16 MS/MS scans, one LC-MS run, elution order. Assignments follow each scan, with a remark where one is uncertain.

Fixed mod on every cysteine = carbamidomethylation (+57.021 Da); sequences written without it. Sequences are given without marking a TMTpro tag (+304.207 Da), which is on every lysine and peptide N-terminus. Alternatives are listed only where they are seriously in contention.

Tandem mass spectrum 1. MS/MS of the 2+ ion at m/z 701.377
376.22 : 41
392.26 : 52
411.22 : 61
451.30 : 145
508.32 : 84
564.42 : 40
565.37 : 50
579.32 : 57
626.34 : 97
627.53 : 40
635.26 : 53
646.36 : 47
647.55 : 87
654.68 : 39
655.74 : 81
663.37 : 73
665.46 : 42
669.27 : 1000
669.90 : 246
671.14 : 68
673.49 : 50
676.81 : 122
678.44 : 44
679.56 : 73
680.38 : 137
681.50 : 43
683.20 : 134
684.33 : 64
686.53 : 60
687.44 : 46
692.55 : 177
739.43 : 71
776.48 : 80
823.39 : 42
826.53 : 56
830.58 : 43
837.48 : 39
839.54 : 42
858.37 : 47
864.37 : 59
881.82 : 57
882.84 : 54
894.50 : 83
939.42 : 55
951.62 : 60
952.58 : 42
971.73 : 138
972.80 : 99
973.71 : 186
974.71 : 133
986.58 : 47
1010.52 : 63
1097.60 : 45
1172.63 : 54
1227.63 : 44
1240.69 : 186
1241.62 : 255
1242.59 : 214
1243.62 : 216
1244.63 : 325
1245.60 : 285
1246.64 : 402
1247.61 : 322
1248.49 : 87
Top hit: SAYLSCLQR (confidence 0.90)
Molecular formula: C54[13C]7H101N15[15N]2O18S | Matched intensity: 12% | Bonds covered: 7 of 8
Explained peaks:
y5	663.37
y6	776.48
y7	939.42
y8	1010.52
b1	392.26
b3	626.34
b4	739.43
b5	826.53
b6	986.58
b8	1227.63
y5-NH3	646.36
precursor-H2O²⁺	692.55
b3+i	627.53

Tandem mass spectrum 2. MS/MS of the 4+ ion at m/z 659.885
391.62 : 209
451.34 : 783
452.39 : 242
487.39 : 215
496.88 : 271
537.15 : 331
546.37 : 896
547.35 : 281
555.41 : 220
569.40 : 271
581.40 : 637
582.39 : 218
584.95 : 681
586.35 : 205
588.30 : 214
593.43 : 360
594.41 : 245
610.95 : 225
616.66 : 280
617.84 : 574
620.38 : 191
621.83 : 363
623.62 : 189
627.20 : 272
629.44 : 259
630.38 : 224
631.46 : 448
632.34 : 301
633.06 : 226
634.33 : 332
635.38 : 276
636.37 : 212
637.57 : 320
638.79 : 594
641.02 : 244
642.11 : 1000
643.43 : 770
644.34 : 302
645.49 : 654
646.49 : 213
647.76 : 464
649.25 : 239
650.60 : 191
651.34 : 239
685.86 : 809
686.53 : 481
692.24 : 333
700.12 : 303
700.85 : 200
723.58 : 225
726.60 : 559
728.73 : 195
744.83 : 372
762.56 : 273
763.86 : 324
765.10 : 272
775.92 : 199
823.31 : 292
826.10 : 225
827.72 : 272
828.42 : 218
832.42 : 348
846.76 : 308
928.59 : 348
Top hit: VQCPALIVHGEKDPLVPR (confidence 0.95)
Molecular formula: C106[13C]14H200N28[15N]4O31S | Matched intensity: 10% | Bonds covered: 5 of 17
Explained peaks:
y5	581.40
y10²⁺	726.60
y11²⁺	775.92
y12²⁺	832.42
b3	692.24
y5+i	582.39

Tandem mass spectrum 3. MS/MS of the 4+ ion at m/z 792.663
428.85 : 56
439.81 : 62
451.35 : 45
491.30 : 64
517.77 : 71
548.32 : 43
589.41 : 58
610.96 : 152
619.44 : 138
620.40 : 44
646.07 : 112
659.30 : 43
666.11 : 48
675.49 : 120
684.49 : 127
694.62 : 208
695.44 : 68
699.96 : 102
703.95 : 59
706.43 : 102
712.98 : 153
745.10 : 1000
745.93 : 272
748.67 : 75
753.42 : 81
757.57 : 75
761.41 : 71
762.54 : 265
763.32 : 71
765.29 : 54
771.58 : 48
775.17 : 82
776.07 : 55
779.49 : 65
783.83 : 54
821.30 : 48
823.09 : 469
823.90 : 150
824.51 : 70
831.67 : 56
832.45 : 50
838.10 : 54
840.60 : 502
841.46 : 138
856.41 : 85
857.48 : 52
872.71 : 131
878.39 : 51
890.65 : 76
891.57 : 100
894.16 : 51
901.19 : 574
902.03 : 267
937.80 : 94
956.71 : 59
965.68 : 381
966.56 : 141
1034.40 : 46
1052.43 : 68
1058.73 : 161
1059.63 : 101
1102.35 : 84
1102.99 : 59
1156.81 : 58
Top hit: SVGASDGSSWEGVGVTPHVVVPAEEALAR (confidence 0.99)
Molecular formula: C132[13C]7H220N36[15N]2O46 | Matched intensity: 57% | Bonds covered: 14 of 28
Explained peaks:
y8	856.41
y12²⁺	646.07
y13²⁺	694.62
y14²⁺	745.10
y16²⁺	823.09
y17²⁺	872.71
y18²⁺	901.19
y20²⁺	1058.73
y21²⁺	1102.35
b2	491.30
b3	548.32
b4	619.44
b5	706.43
b7	878.39
b9	1052.43
b11²⁺	684.49
b13²⁺	762.54
b15²⁺	840.60
b21²⁺	1156.81
y19²⁺ or b8	965.68
b4+i	620.40
y8+i	857.48

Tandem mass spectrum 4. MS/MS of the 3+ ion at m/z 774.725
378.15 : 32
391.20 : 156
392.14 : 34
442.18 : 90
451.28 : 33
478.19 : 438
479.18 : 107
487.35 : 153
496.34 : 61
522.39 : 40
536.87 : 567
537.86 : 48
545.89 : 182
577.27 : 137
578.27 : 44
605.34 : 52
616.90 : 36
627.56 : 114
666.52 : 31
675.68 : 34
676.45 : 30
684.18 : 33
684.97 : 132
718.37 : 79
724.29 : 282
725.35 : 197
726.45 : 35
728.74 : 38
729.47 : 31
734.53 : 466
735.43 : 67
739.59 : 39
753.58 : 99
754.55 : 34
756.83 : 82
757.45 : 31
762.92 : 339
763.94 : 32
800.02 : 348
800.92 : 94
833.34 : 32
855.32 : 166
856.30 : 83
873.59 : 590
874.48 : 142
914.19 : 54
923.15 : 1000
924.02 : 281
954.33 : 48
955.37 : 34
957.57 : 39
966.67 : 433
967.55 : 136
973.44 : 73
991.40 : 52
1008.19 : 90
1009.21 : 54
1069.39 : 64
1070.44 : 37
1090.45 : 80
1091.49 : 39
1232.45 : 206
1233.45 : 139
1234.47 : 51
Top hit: TQALDGTVYDVMFVSTDR (confidence 0.99)
Molecular formula: C95[13C]7H161N23[15N]2O34S | Matched intensity: 66% | Bonds covered: 12 of 17
Explained peaks:
y3	391.20
y4	478.19
y5	577.27
y6	724.29
y7	855.32
y8	954.33
y9	1069.39
y10	1232.45
y10²⁺	616.90
b3	605.34
b4	718.37
b5	833.34
b7	991.40
b8	1090.45
b8²⁺	545.89
b9²⁺	627.56
b10²⁺	684.97
b11²⁺	734.53
b12²⁺	800.02
b13²⁺	873.59
b14²⁺	923.15
b15²⁺	966.67
b7-H2O	973.44
b15-H2O²⁺	957.57
b16-H2O²⁺	1008.19
a1	378.15
y3+i	392.14
y4+i	479.18
y5+i	578.27
y7+i	856.30
y8+i	955.37
y9+i	1070.44
b8+i	1091.49
y10+i	1233.45

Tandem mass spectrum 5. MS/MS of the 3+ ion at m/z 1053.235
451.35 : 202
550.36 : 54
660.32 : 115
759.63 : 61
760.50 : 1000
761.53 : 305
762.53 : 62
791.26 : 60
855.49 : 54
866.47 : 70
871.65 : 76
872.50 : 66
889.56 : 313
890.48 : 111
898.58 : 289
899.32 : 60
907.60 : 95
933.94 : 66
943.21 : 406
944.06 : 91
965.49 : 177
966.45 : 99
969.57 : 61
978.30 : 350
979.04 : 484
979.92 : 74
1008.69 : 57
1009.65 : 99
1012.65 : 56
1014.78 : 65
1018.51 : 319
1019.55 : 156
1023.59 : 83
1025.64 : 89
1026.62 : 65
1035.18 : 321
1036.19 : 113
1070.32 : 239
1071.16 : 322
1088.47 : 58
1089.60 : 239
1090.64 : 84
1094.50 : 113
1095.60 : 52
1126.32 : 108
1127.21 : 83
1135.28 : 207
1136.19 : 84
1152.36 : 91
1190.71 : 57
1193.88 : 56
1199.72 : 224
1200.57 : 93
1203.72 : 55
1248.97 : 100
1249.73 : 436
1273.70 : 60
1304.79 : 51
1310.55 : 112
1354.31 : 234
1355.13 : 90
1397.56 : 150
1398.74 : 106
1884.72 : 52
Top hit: GQGATFVETDSPFTAAALAEEPLVK (confidence 0.99)
Molecular formula: C130[13C]14H227N29[15N]4O45 | Matched intensity: 66% | Bonds covered: 14 of 24
Explained peaks:
y1	451.35
y2	550.36
y4	760.50
y5	889.56
y6	1018.51
y7	1089.60
y9	1273.70
b6	866.47
b7	965.49
b8	1094.50
b10	1310.55
b11	1397.56
b15²⁺	907.60
b16²⁺	943.21
b17²⁺	978.30
b18²⁺	1035.18
b19²⁺	1070.32
b20²⁺	1135.28
b21²⁺	1199.72
b23²⁺	1304.79
b24²⁺	1354.31
y17-H2O²⁺	1023.59
b15-H2O²⁺	898.58
b16-H2O²⁺	933.94
b17-H2O²⁺	969.57
b20-H2O²⁺	1126.32
b21-H2O²⁺	1190.71
y4+i	761.53
y5+i	890.48
b7+i	966.45
y6+i	1019.55
y7+i	1090.64
b8+i	1095.60

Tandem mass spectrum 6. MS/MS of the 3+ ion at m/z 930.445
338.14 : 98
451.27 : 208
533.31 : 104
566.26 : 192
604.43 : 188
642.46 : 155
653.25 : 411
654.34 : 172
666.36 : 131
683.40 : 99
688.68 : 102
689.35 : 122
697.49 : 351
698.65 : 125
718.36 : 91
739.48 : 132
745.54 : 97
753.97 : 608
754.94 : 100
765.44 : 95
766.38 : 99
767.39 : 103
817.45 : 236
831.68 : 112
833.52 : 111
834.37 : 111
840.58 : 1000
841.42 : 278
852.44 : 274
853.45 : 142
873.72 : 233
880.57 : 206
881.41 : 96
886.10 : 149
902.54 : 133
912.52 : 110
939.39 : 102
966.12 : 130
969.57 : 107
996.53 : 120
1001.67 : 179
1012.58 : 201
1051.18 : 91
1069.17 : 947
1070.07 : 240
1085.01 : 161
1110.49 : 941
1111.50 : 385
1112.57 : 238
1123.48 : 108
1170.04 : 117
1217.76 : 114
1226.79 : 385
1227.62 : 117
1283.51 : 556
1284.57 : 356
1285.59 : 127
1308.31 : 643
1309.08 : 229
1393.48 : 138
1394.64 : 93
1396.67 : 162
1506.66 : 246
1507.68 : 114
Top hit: DGFDISGNPWICDQNLSDLYR (confidence 0.99)
Molecular formula: C116[13C]7H182N30[15N]2O40S | Matched intensity: 65% | Bonds covered: 13 of 20
Explained peaks:
y2	338.14
y3	451.27
y4	566.26
y5	653.25
y6	766.38
y9	1123.48
y10	1283.51
y10²⁺	642.46
y11	1396.67
y13²⁺	840.58
y16²⁺	969.57
b5	852.44
b6	939.39
b7	996.53
b8	1110.49
b10²⁺	697.49
b11	1506.66
b11²⁺	753.97
b15²⁺	1012.58
b16²⁺	1069.17
b18²⁺	1170.04
b19²⁺	1226.79
b20²⁺	1308.31
b19-H2O²⁺	1217.76
y5+i	654.34
b5+i	853.45
b8+i	1111.50
y10+i	1284.57
b11+i	1507.68

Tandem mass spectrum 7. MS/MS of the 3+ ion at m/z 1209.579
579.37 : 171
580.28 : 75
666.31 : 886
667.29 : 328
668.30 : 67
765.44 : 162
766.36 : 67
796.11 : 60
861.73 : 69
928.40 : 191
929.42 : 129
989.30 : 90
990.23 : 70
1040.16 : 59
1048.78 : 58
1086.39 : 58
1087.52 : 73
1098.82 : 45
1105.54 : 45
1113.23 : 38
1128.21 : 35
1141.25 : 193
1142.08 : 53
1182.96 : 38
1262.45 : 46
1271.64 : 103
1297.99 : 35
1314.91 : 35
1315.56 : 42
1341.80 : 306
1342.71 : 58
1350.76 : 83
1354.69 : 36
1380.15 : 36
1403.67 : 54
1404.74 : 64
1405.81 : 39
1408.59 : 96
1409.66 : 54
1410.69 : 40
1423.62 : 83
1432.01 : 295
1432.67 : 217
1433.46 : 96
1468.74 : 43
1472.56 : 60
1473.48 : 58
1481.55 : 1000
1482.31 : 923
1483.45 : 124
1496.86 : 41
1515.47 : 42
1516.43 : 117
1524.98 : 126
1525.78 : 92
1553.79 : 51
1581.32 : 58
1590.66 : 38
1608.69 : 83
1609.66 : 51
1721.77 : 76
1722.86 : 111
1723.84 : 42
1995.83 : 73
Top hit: AM[Oxidation]TPEQEETASLLSSVTQGMESAYVSPSGYR (confidence 0.90)
Molecular formula: C147[13C]7H245N37[15N]2O57S2 | Matched intensity: 51% | Bonds covered: 10 of 30
Explained peaks:
y5	579.37
y6	666.31
y7	765.44
y8	928.40
y10	1086.39
y13	1403.67
b10	1408.59
b12	1608.69
b13	1721.77
b19²⁺	1141.25
b24²⁺	1432.01
b25²⁺	1481.55
b26²⁺	1524.98
y26-H2O²⁺	1380.15
b12-H2O	1590.66
y5+i	580.28
y6+i	667.29
y8+i	929.42
b10+i	1409.66
b12+i	1609.66

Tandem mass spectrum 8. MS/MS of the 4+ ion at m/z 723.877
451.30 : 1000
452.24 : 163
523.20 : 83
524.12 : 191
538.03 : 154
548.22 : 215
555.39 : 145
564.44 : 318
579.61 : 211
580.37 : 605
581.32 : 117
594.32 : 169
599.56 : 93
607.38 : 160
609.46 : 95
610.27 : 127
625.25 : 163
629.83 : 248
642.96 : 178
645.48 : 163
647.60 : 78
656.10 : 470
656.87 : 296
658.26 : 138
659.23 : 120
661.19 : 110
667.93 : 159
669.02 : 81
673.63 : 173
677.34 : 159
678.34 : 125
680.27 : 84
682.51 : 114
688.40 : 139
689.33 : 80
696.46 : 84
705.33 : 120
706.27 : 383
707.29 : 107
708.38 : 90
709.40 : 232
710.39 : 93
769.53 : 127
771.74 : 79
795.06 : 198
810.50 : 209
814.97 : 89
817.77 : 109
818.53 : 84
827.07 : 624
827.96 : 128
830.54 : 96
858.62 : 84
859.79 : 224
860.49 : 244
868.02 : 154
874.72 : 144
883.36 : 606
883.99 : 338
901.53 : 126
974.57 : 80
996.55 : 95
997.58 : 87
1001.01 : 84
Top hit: AVEILAQEMM[Oxidation]TDLPSSFEEK (confidence 0.65) or AVEILAQEM[Oxidation]MTDLPSSFEEK (confidence 0.25)
Localization is not certain.
Explained peaks, taking the likeliest candidate:
y1	451.30
y2	580.37
y3	709.40
y7²⁺	564.44
y12²⁺	868.02
y14²⁺	996.55
b5	830.54
b6	901.53
b11²⁺	769.53
b12²⁺	827.07
b13²⁺	883.36
y1+i	452.24
y2+i	581.32
y3+i	710.39

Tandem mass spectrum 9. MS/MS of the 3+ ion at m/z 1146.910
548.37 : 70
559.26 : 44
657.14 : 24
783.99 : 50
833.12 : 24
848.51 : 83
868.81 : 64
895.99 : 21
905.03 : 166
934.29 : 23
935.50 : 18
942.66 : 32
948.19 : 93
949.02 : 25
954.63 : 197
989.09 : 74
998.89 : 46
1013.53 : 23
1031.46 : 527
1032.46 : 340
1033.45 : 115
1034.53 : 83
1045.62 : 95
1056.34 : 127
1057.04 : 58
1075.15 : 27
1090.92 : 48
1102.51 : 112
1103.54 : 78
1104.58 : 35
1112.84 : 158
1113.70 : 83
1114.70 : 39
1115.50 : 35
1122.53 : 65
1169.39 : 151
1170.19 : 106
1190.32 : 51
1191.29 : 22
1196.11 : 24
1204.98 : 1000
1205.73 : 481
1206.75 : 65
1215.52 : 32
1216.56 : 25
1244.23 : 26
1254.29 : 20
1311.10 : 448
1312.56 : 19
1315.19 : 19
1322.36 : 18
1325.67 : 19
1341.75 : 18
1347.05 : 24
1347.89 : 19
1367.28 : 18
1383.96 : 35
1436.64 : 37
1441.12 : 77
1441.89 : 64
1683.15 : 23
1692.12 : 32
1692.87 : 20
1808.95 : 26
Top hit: DNLHQIDAVEGPAAFLDILAPPYDPDDGR (confidence 0.90)
Molecular formula: C147[13C]7H233N37[15N]2O50 | Matched intensity: 48% | Bonds covered: 9 of 28
Explained peaks:
y5	559.26
y8	934.29
y9	1031.46
y10	1102.51
y11	1215.52
b13²⁺	833.12
b14²⁺	868.81
b16²⁺	998.89
b17²⁺	1056.34
b18²⁺	1112.84
b19²⁺	1169.39
b20²⁺	1204.98
y9-H2O	1013.53
b7-H2O	1122.53
b21-H2O²⁺	1244.23
y9+i	1032.46
y10+i	1103.54
y11+i	1216.56

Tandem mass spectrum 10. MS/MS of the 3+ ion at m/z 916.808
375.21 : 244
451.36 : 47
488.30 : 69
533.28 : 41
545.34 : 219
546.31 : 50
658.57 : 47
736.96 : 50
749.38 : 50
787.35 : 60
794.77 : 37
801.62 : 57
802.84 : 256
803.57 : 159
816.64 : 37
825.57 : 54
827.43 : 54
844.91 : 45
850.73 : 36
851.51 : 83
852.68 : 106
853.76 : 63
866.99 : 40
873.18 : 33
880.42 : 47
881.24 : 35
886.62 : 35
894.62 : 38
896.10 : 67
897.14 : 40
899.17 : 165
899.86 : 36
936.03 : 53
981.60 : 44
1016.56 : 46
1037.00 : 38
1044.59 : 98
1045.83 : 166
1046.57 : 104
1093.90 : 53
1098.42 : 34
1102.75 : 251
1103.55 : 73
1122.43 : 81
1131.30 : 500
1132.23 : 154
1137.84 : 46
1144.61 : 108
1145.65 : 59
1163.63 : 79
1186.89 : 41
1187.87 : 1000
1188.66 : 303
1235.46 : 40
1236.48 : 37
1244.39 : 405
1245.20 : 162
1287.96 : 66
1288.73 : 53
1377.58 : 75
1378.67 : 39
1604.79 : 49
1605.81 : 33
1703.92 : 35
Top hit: TYTMGTGFDVNIVEEELGIISR (confidence 0.99)
Molecular formula: C115[13C]7H195N27[15N]2O40S | Matched intensity: 59% | Bonds covered: 11 of 21
Explained peaks:
y3	375.21
y4	488.30
y5	545.34
y7	787.35
y10	1144.61
y15²⁺	866.99
b7	1016.56
b8	1163.63
b10	1377.58
b12	1604.79
b12²⁺	802.84
b13	1703.92
b13²⁺	852.68
b15²⁺	981.60
b16²⁺	1045.83
b17²⁺	1102.75
b18²⁺	1131.30
b19²⁺	1187.87
b20²⁺	1244.39
b16-H2O²⁺	1037.00
b18-H2O²⁺ or b18-NH3²⁺	1122.43
y5+i	546.31
b10+i	1378.67
b12+i	1605.81

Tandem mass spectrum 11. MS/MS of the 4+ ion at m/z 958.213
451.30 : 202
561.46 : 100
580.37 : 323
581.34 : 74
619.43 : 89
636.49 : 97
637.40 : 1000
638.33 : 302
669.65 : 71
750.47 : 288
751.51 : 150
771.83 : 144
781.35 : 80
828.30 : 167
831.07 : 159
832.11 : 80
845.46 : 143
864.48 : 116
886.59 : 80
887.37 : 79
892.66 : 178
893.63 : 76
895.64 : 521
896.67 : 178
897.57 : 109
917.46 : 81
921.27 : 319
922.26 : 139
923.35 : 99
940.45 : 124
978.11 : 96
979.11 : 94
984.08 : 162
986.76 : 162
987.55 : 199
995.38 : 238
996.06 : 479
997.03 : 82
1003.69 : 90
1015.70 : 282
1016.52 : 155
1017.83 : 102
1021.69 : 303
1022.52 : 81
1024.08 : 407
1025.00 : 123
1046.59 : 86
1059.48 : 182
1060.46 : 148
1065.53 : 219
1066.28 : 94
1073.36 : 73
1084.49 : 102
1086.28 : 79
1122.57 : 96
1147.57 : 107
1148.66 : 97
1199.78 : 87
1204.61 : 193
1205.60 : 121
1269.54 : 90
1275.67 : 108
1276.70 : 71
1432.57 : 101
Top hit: AGQSSEEEM[Oxidation]YNNEEAGPAFEEFLSLIGEK (confidence 0.90)
Molecular formula: C154[13C]14H255N35[15N]4O60S | Matched intensity: 46% | Bonds covered: 12 of 28
Explained peaks:
y1	451.30
y2	580.37
y3	637.40
y4	750.47
y13²⁺	892.66
y14²⁺	921.27
y19²⁺	1199.78
b3	561.46
b6	864.48
b8	1122.57
b9	1269.54
b10	1432.57
b13²⁺	895.64
b15²⁺	995.38
b16²⁺	1024.08
y3-H2O	619.43
y5-H2O	845.46
y7-NH3	1046.59
y2+i	581.34
y3+i	638.33
y4+i	751.51

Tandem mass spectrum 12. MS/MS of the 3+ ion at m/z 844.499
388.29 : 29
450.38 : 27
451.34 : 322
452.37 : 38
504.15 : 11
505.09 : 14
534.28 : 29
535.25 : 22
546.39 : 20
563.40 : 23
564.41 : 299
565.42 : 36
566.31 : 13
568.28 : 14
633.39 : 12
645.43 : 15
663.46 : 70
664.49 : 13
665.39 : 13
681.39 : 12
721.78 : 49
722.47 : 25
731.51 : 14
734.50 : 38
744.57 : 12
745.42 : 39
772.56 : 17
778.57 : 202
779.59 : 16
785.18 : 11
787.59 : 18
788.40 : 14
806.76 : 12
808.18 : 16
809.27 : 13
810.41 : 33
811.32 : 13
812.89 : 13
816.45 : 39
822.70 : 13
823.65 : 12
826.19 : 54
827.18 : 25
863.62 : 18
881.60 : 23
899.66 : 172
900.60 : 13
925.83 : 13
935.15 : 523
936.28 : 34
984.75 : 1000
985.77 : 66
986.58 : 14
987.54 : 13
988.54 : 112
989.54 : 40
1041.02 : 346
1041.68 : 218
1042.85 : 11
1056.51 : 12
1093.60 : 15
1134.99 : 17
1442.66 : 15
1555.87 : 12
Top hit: EVLGDAVPDEILIEAVLK (confidence 0.90)
Molecular formula: C103[13C]14H197N21[15N]4O35 | Matched intensity: 75% | Bonds covered: 7 of 17
Explained peaks:
y1	451.34
y2	564.41
y3	663.46
y4	734.50
b7	988.54
b11²⁺	721.78
b12	1555.87
b12²⁺	778.57
b14²⁺	899.66
b15²⁺	935.15
b16²⁺	984.75
b17²⁺	1041.02
b13-H2O²⁺	826.19
y1+i	452.37
y2+i	565.42
y3+i	664.49
b7+i	989.54

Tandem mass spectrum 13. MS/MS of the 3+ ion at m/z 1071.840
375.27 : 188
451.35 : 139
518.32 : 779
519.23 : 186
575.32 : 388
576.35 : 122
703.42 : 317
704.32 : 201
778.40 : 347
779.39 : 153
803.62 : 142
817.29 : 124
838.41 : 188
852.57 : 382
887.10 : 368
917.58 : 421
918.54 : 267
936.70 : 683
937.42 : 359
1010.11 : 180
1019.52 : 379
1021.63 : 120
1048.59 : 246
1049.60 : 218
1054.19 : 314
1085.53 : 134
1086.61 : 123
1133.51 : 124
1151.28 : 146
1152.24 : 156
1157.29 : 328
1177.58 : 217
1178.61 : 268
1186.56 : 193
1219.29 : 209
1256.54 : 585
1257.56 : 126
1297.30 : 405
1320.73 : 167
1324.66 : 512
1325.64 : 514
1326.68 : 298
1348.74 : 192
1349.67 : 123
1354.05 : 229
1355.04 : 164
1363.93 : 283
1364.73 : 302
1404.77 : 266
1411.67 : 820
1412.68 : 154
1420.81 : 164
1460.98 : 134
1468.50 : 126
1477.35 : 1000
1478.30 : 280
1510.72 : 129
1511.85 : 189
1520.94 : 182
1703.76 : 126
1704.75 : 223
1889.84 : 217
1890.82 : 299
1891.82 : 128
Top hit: NVPYSGYDCDDLSVFEMDVQSLISR (confidence 0.90)
Molecular formula: C133[13C]7H214N32[15N]2O48S2 | Matched intensity: 48% | Bonds covered: 12 of 24
Explained peaks:
y3	375.27
y5	575.32
y6	703.42
y8	917.58
y9	1048.59
y10	1177.58
y11	1324.66
y13	1510.72
y23²⁺	1348.74
b2	518.32
b4	778.40
b7	1085.53
b12	1703.76
b12²⁺	852.57
b14	1889.84
b19²⁺	1256.54
b21²⁺	1363.93
y14-H2O²⁺	803.62
b13-H2O²⁺	887.10
b14-H2O²⁺	936.70
b15-H2O²⁺	1010.11
b2+i	519.23
y5+i	576.35
b4+i	779.39
y8+i	918.54
y11+i	1325.64
b14+i	1890.82

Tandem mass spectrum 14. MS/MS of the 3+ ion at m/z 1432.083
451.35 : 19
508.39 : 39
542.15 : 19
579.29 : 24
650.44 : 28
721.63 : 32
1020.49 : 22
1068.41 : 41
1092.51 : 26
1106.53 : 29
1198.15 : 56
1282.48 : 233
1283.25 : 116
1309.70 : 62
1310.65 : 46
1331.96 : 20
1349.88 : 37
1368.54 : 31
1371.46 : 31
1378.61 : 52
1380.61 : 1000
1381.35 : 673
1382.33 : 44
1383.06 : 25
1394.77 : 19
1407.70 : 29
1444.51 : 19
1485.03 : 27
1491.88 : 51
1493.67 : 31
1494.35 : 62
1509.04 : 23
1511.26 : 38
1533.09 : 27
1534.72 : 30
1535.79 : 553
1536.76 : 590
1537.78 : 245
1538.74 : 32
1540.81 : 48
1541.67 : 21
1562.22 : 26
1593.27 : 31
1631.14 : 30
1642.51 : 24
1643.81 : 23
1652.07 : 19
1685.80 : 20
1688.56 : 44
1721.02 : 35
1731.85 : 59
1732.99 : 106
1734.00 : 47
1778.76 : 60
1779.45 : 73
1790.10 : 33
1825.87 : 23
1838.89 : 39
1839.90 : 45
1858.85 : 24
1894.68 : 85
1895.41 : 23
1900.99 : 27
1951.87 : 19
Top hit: AEDGFEDQILIPVPAPAGGDDDYIEQTLVTVAAAGK (confidence 0.90)
Molecular formula: C179[13C]14H303N41[15N]4O64 | Matched intensity: 52% | Bonds covered: 13 of 35
Explained peaks:
y1	451.35
y2	508.39
y3	579.29
y4	650.44
y5	721.63
y8	1020.49
y12	1491.88
y23²⁺	1282.48
y24²⁺	1331.96
y25²⁺	1380.61
y34²⁺	1895.41
b7	1068.41
b9	1309.70
b11	1535.79
b13	1731.85
b9+i	1310.65
b11+i	1536.76

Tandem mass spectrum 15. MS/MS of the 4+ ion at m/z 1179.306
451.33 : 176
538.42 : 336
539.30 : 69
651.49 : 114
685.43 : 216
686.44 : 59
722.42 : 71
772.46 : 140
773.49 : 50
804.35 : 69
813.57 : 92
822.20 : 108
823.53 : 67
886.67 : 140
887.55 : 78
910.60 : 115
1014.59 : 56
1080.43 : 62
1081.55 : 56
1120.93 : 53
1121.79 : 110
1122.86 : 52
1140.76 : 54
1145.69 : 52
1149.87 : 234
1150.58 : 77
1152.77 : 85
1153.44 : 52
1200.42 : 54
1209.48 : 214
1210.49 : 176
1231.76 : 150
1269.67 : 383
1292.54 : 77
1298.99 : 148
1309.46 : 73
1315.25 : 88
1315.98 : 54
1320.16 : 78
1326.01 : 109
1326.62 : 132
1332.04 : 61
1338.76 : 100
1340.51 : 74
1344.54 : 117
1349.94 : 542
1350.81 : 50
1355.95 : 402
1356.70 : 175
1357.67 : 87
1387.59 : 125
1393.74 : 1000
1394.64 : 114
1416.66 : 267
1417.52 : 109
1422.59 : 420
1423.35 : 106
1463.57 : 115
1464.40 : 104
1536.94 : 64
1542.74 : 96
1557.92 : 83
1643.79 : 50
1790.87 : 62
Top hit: AENGQFEEFGQTFGENDVIGCFANFETEEVELSFSK (confidence 0.90)
Molecular formula: C197[13C]14H307N45[15N]4O71S | Matched intensity: 26% | Bonds covered: 13 of 35
Explained peaks:
y1	451.33
y2	538.42
y3	685.43
y4	772.46
y6	1014.59
y17²⁺	1149.87
y23²⁺	1463.57
y24²⁺	1536.94
b5	804.35
b7	1080.43
b8	1209.48
b9	1356.70
b18²⁺	1152.77
y2+i	539.30
y4+i	773.49
b8+i	1210.49
b9+i	1357.67

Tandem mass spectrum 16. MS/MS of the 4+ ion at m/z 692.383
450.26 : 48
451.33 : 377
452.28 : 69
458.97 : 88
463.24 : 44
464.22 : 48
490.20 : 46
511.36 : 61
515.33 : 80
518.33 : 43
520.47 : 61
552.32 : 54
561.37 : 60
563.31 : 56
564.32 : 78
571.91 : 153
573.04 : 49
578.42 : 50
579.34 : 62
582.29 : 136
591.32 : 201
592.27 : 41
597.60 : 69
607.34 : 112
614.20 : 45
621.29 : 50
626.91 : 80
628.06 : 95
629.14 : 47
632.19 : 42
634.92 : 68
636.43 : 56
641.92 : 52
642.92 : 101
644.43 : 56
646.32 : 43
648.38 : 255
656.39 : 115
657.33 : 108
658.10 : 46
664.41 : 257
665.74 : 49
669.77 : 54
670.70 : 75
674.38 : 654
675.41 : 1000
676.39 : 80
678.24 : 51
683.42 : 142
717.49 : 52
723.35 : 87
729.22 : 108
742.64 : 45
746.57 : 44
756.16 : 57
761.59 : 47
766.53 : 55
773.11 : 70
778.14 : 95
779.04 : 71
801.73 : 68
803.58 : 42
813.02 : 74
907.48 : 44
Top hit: NEALIALLNEGEELEELMK (confidence 0.60)
Explained peaks:
y1	451.33
y2	582.29
b6²⁺	458.97
a3	591.32
y1+i	452.28

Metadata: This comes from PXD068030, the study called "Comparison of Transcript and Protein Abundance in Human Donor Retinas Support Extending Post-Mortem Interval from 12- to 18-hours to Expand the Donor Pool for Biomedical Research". The sample was taken from Homo sapiens. Sample conditions: material: retina (macular punch inferior to fovea); mixed in multiplex: post-mortem interval 12 h and 18 h, 7 donors; fraction: high pH fraction 25% acetonitrile. The proteins were cleaved with trypsin. Instrument = Orbitrap Eclipse; fragmentation = CID. Fragment m/z values are accurate only to about 0.5.